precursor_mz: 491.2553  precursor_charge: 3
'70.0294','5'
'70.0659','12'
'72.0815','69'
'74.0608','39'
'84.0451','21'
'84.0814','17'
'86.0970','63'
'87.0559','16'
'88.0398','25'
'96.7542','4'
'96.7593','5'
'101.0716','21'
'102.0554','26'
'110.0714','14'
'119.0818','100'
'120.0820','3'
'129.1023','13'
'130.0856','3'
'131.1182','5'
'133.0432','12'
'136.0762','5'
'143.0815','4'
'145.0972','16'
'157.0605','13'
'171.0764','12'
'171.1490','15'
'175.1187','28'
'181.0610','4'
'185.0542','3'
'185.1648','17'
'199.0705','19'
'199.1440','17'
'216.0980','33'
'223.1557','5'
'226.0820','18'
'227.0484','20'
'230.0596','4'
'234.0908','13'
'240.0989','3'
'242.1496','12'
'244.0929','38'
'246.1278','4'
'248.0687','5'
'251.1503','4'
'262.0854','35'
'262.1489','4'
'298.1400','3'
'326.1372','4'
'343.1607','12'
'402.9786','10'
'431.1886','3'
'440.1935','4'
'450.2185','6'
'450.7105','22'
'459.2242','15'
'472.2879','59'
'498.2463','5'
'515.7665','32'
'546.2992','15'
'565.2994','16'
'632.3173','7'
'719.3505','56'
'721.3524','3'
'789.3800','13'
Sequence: NEVVIQNEGGKER
Chance of being right: 99%
Modifications: none | Precursor error: +1.0 ppm | Protein match: dihydrolipoyl dehydrogenase (TRIADDRAFT_63944, B3RY02) | Protein positions: 156-168 | Order taken from the database: N1-E2, N7-E8, G9-E12
What each peak is: 72.0815 = immonium V, 84.0451 = immonium E-H2O, 84.0814 = immonium K-NH3, 86.0970 = immonium L/I, 87.0559 = a1, 101.0716 = immonium Q, 102.0554 = immonium E, 175.1187 = y1, 216.0980 = a2, 226.0820 = b2-H2O, 244.0929 = b2, 326.1372 = b3-NH3, 343.1607 = b3, 450.2185 = y8-H2O²⁺, 450.7105 = y8-NH3²⁺, 459.2242 = y8²⁺, 515.7665 = y9²⁺, 546.2992 = y5, 565.2994 = y10²⁺, 789.3800 = y7

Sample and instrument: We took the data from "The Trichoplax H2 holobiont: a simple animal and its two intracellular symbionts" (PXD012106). The sample derives from Trichoplax sp. H2. Sample details: material: whole animals. enzyme=trypsin. The measurements used Q Exactive as the mass spectrometer and HCD for fragmentation.